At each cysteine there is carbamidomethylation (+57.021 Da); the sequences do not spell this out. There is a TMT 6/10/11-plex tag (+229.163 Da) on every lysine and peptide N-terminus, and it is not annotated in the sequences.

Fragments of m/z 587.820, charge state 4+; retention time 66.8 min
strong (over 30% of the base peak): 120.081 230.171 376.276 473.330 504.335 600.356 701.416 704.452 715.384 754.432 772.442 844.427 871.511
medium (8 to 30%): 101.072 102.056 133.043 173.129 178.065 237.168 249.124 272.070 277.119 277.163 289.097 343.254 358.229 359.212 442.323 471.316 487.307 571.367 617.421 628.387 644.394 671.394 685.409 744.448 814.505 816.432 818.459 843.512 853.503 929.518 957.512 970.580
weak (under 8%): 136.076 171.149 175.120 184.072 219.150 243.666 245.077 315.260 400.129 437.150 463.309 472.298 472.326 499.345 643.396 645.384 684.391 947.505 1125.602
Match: LVEGGSVVFECQIGGNPK
P(correct): 0.90
PTMs: only the fixed ones; Molecular formula: C98[13C]8H172N24[15N]2O31S; Calculated mass: 2347.2612 Da; Explained intensity: 58%; Species: Mus musculus
Fragment matches: y2 473.330 | y1 376.276 | intact tag 230.171 | b6 772.442 | F immonium 120.081 | b6-18 754.432 | y5 701.416 | b7 871.511 | b5 685.409 | internal-CQ 289.097 | b2 442.323 | b3 571.367 | y2(2+) 237.168 | E immonium 102.056 | a6 744.448 | b1 343.254 | b8 970.580 | internal-FE 277.119 | C(cam) immonium 133.043 | Q immonium 101.072 | b7-18 853.503 | y4 644.394 | b4 628.387 | a7 843.512 | internal-FE-28 249.124 | y6 814.505 | a1 315.260 | internal-FEC 437.150 | y5-17 684.391

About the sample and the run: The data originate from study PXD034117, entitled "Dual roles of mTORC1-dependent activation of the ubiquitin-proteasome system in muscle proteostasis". Organism of origin: Mus musculus. Sample details: material: skeletal muscle. The peptides result from digestion with trypsin. The measurements were made on Q Exactive HF.